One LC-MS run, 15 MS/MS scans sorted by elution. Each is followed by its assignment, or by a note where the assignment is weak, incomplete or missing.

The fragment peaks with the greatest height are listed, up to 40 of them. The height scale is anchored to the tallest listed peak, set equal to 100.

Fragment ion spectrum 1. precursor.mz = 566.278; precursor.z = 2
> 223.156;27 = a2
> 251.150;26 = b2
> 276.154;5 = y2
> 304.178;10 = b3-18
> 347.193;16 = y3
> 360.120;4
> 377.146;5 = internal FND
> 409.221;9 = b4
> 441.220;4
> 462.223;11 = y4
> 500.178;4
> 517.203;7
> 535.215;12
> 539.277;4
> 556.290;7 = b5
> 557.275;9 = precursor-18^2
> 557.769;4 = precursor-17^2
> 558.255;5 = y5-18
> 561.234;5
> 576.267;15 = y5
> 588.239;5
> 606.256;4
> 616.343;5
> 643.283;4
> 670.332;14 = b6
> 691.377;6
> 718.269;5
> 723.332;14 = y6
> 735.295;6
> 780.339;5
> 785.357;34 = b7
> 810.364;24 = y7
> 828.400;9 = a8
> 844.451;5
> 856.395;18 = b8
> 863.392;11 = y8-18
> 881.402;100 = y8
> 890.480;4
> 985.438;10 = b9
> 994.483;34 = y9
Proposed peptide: HIASFNDAEK (75%)

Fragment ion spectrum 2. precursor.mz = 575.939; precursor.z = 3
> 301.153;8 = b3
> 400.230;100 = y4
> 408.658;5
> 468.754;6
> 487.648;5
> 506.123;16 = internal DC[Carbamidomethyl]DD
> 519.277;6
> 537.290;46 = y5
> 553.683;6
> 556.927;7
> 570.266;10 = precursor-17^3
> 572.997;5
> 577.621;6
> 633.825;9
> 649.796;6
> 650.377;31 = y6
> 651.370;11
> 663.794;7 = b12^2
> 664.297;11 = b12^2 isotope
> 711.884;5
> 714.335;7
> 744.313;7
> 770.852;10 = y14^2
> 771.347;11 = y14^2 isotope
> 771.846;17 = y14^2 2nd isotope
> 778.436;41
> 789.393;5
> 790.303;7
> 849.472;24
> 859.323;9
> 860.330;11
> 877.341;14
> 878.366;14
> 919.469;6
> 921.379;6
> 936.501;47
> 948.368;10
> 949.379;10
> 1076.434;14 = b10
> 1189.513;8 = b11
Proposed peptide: GKDC[Carbamidomethyl]DDASAK[Formyl]IHPGAR (25%); else GKDC[Carbamidomethyl]DDAS[Formyl]AKIHPGAR (15%)
Too few site-determining ions to place the modification firmly.

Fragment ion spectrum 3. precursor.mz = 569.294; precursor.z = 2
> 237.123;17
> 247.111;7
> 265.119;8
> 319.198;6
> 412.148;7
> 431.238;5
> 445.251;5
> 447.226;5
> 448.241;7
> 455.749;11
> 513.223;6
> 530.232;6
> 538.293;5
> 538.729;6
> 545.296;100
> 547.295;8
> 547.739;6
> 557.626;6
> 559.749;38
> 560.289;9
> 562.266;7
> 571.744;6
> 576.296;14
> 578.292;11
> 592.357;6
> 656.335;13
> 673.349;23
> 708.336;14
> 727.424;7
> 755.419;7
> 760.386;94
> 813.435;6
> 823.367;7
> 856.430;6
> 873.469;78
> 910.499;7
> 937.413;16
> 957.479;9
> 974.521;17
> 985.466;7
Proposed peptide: unknown

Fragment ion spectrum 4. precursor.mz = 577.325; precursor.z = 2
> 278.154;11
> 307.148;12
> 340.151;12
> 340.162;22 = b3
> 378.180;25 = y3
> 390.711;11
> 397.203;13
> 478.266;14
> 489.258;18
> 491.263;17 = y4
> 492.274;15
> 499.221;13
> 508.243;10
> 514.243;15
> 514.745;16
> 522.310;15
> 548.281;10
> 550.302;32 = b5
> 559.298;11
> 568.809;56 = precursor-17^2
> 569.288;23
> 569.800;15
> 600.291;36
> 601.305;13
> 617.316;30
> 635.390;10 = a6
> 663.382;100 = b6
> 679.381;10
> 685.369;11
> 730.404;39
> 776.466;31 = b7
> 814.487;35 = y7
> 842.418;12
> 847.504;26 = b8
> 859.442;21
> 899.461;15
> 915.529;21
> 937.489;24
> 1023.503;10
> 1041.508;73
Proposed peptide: QQT[Dehydrated]PLILAC[Carbamidomethyl]K (40%)

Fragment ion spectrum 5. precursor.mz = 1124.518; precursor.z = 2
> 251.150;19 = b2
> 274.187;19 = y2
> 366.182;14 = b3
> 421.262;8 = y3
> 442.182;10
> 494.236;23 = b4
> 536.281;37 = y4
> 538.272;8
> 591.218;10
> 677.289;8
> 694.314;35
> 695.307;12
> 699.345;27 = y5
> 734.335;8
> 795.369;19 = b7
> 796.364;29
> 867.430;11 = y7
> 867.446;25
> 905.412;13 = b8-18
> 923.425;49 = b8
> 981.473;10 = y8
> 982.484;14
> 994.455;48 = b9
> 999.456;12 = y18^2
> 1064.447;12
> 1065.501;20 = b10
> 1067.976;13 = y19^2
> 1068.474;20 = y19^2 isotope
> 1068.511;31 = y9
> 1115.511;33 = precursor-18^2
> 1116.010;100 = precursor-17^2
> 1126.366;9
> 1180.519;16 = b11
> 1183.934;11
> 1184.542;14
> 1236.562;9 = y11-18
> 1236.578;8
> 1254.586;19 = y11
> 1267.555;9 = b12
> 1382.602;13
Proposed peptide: LHDQSE[Methyl]AQAADSNPAYDFVR (85%)

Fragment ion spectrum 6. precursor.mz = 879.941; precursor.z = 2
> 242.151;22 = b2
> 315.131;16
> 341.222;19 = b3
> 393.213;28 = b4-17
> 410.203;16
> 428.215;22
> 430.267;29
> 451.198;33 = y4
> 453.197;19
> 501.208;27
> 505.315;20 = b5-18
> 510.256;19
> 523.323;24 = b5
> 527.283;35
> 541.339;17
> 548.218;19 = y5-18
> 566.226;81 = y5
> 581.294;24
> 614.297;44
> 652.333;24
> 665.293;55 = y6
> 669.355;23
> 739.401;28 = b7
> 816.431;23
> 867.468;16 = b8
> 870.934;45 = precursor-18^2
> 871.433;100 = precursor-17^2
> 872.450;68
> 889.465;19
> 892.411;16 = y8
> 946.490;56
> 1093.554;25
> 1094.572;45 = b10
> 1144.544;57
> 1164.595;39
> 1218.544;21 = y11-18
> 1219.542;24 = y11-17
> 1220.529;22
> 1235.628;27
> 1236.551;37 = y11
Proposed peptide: QLVS[Dehydrated]LSEQNLVDC[Carbamidomethyl]SGK (90%)

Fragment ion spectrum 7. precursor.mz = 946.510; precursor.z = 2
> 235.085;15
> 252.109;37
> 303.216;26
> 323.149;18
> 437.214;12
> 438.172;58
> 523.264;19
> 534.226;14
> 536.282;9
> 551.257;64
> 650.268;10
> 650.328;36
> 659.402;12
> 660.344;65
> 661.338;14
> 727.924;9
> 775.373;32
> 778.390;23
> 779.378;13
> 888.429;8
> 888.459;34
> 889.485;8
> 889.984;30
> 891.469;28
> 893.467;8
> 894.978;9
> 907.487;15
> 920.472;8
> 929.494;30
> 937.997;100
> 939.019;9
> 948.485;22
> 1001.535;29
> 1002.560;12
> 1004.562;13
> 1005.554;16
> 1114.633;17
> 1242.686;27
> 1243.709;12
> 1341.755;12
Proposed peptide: no confident match

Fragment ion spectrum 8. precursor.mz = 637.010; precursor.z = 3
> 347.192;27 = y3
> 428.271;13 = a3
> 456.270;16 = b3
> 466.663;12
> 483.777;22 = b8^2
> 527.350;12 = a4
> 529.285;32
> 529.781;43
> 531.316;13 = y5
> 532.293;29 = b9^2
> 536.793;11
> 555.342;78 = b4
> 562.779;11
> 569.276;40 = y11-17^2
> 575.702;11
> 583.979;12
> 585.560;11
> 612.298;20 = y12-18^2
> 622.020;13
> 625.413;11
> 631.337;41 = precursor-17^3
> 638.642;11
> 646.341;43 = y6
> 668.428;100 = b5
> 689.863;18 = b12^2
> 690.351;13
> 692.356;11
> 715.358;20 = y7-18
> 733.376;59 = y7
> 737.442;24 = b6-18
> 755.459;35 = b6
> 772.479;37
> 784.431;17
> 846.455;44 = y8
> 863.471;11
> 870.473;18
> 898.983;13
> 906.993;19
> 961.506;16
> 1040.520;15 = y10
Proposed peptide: RWLVLSNPN[Ammonia-loss]LSDAIAEK (45%); else RWLVLSN[Ammonia-loss]PNLSDAIAEK (25%)
Too few site-determining ions to place the modification firmly.

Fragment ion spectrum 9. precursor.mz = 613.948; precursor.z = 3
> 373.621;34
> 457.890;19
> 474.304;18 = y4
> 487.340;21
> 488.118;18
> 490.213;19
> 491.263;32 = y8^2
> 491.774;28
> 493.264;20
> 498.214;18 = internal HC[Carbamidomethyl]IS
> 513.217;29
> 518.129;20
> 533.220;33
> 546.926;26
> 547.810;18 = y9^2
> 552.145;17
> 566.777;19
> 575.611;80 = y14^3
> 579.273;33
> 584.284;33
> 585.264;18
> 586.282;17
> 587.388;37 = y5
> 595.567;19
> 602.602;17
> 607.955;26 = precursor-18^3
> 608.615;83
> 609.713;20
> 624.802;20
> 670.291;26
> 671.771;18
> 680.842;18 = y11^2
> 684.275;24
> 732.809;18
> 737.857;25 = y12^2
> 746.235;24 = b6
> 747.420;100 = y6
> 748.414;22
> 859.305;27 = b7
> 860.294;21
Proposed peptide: DSYNIDIPHC[Carbamidomethyl]ISVLR and a calcium ion in place of two protons (+37.947 Da), position not fixed by the fragments (90%)

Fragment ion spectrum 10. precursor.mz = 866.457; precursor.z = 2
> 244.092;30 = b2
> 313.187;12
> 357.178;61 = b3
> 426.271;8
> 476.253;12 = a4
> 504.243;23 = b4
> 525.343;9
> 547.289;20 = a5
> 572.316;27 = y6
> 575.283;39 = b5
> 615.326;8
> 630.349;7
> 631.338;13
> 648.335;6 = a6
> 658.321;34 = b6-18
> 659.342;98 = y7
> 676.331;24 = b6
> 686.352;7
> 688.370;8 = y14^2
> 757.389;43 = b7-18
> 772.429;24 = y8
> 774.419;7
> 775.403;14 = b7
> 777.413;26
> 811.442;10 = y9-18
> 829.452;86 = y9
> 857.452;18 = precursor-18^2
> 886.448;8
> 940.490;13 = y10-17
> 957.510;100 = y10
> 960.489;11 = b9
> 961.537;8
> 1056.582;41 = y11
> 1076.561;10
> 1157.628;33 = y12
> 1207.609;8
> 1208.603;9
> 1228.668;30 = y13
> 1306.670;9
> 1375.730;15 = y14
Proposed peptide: DQLFATVQGISGT[Dehydrated]GSLR (50%); else DQLFATVQGISGTGS[Dehydrated]LR (35%)
Too few site-determining ions to place the modification firmly.

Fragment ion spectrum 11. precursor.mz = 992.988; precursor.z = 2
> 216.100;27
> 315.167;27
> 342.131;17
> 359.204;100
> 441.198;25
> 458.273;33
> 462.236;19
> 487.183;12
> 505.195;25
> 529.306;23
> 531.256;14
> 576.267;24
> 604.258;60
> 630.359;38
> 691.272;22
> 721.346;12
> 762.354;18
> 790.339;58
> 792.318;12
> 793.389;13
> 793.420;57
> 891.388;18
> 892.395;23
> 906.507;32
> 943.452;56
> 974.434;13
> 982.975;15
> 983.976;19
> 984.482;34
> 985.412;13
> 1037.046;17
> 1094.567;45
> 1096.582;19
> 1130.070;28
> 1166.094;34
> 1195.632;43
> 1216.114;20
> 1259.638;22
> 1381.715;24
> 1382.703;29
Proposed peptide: unidentified

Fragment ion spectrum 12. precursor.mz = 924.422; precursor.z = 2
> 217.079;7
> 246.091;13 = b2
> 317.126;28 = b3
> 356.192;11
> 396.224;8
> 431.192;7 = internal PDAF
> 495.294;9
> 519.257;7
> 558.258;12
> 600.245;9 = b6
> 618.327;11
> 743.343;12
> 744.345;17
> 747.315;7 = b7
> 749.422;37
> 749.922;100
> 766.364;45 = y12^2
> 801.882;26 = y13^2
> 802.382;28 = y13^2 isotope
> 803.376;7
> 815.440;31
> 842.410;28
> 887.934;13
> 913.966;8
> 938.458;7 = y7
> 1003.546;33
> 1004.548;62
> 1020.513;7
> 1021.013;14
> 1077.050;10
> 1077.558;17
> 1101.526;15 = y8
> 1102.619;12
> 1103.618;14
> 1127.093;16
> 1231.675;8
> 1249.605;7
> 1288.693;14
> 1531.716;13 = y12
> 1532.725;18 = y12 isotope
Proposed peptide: NMAPDAFYC[Carbamidomethyl]FQ[Deamidated]LLEK (75%)

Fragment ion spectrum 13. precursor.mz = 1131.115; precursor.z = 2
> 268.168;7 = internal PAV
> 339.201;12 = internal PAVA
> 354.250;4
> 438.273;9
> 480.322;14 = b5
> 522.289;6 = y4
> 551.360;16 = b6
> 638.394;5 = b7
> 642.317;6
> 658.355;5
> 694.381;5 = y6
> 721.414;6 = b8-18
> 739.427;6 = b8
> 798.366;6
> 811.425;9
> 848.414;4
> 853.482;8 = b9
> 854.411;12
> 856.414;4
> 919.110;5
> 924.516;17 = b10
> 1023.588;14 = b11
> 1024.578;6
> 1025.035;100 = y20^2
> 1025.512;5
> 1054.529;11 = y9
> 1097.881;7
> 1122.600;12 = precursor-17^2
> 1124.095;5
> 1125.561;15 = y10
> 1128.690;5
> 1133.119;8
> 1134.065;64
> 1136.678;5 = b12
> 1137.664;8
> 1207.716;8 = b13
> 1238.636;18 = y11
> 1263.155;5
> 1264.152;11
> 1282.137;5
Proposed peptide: VIPAVASTNAVIASVC[Propionamide]ATEVFK (70%)

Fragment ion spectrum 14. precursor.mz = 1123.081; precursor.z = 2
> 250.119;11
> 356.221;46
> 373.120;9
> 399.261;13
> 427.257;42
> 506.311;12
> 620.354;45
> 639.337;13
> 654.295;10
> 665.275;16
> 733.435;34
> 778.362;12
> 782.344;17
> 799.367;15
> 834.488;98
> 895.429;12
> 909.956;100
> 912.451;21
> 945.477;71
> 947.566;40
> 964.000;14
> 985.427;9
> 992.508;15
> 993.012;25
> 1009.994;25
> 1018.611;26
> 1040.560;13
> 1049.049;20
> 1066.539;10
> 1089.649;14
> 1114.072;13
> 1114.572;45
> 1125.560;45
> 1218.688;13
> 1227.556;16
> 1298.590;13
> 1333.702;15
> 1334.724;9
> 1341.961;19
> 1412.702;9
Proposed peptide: no confident match

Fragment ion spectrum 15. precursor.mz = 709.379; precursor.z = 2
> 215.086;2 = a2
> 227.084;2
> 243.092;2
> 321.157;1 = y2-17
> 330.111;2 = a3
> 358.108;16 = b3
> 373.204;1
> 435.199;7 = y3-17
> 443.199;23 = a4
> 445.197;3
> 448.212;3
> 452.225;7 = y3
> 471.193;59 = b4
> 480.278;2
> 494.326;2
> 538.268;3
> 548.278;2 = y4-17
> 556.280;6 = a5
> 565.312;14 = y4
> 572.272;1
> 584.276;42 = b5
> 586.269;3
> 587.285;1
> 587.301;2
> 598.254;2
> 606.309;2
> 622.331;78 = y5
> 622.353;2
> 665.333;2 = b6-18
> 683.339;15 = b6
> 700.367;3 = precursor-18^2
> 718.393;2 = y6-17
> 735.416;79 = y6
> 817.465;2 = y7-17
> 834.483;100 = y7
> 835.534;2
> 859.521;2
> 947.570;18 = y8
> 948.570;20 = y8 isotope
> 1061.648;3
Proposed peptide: C[Pyro-carbamidomethyl]VDLIVLGINYR (70%)

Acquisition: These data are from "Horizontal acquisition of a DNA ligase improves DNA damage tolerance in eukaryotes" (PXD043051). The sample is from Adineta vaga. The sample: material: whole animal soluble protein extract. Cleaved with trypsin. These spectra were measured on timsTOF Pro.